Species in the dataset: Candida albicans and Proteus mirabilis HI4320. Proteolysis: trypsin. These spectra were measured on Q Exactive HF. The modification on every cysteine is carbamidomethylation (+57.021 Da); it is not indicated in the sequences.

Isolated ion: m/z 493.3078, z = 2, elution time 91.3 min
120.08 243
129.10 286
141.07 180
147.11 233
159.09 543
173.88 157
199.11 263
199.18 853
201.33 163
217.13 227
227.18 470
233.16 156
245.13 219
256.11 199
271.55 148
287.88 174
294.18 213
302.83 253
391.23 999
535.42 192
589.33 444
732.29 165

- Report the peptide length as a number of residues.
  It has 9 residues.

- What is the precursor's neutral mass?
  984.601 Da; that is (m/z − 1.00728) times 2.

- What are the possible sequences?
  LIAVPTPFK (very strong)

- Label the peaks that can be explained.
  147.11 -> y1, 294.18 -> y2, 391.23 -> y3, 589.33 -> y5, 227.18 -> b2, 129.10 -> y1-H2O, 199.18 -> a2, 199.11 -> internal-PT, 217.13 -> internal-PF-CO, 245.13 -> internal-PF, 120.08 -> imm F

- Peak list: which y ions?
  y1, y2, y3 and y5.

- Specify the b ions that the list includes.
  b2.